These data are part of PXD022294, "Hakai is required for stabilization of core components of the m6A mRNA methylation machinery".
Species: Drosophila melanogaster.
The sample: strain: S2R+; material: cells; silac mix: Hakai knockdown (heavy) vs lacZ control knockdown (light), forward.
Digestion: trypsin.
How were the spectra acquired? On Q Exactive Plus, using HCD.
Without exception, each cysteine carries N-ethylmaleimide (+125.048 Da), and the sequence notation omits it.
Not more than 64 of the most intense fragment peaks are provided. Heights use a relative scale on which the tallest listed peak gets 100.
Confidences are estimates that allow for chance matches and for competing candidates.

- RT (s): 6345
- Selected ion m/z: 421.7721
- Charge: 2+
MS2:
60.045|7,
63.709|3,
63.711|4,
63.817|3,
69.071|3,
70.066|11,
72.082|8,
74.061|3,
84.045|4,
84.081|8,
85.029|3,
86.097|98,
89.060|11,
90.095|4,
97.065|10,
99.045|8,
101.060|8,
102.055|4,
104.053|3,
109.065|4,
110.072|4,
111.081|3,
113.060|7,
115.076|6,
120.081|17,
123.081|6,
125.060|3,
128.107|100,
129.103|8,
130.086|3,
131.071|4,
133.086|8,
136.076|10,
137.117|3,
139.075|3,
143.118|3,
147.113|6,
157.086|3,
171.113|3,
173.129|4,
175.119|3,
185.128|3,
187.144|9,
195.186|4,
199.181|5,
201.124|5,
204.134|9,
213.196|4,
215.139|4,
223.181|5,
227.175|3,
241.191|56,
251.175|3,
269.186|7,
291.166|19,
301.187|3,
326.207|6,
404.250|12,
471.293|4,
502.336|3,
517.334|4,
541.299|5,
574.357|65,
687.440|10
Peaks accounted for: 147.113 (y(1) +K) | 204.134 (y(2) +G) | 291.166 (y(3) +S) | 404.250 (y(4) +I) | 517.334 (y(5) +I) | 574.357 (y(6) +G) | 687.440 (y(7) +I) | 269.186 (b(2) +(ac)-LI) | 326.207 (b(3) +G) | 129.103 (y(1)-18) | 130.086 (y(1)-17) | 251.175 (b(2)-18) | 128.107 (a(1)) | 241.191 (a(2)) | 143.118 (internal IG-28) | 171.113 (internal IG) | 173.129 (internal IS-28) | 199.181 (internal II-28) | 201.124 (internal IS) | 227.175 (internal II) | 60.045 (S immonium) | 84.081 (K-17 immonium) | 86.097 (L/I immonium)
Call: (ac)-LIGIISGK
Confidence: almost certain, 99%
Molecular formula: C39H71N9O11
Monoisotopic mass: 841.5273 Da
Cleavages seen: 7 of 7
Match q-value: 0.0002
Order not shown by the fragments: none